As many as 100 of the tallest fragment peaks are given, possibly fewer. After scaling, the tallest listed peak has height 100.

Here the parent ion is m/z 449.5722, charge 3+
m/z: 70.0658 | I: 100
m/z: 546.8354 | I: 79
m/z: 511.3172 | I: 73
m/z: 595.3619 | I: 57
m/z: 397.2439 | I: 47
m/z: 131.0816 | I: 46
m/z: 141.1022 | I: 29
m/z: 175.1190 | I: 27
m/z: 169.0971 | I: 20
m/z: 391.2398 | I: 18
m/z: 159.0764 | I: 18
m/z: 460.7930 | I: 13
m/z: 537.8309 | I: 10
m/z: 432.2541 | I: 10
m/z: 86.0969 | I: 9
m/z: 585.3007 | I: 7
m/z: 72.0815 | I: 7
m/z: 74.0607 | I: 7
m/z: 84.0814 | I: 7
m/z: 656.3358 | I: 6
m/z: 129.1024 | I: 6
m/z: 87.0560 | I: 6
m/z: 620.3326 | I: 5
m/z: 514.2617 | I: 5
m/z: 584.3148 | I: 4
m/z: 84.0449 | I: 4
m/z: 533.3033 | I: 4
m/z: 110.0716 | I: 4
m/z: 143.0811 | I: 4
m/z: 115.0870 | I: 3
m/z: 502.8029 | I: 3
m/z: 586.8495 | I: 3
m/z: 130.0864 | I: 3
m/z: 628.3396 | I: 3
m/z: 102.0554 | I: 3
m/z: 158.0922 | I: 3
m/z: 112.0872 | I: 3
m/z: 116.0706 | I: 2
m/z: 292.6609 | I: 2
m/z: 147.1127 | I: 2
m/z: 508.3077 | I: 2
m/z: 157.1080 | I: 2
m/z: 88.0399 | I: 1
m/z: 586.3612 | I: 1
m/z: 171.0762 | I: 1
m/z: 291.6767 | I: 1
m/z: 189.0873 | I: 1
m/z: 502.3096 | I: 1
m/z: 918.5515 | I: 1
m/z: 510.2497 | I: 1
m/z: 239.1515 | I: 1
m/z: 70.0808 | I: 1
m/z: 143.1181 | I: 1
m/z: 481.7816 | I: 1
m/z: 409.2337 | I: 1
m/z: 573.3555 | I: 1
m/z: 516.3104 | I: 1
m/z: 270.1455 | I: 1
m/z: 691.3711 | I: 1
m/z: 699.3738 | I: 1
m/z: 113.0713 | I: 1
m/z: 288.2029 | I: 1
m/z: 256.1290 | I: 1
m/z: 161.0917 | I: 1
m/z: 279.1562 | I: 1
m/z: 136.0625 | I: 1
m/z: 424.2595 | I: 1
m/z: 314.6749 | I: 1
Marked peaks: 175.1190 y1 +R | 288.2029 y2 +L | 432.2541 y4 +GS | 533.3033 y5 +T | 620.3326 y6 +S | 691.3711 y7 +A | 514.2617 b4 | 585.3007 b5 +A | 656.3358 b6 +A | 157.1080 y1-18 | 158.0922 y1-17 | 239.1515 b2-17 | 628.3396 a6 | 72.0815 imm. V | 74.0607 imm. T | 84.0449 imm. E-18 | 86.0969 imm. L/I | 102.0554 imm. E | 112.0872 imm. R-17
Call: VREEAAASTGSLR, probability 90%
Mods: none; Precursor error: -0.2 ppm; Matched intensity: 15%; Bonds covered: 8 of 12; From protein: Uncharacterized protein (PANT1444_LOCUS16534, A0A7S0F2T6); Protein positions: 96-108; Organism: Phaeocystis antarctica; Precursor neutral mass: 1345.695 Da

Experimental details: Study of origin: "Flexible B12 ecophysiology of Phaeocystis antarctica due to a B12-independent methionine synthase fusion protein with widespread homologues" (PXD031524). Sample species: Phaeocystis antarctica. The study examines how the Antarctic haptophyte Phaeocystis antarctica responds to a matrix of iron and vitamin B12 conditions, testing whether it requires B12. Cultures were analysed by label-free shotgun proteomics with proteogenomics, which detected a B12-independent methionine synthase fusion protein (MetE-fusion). The sample was digested using trypsin. Spectrometer: Q Exactive.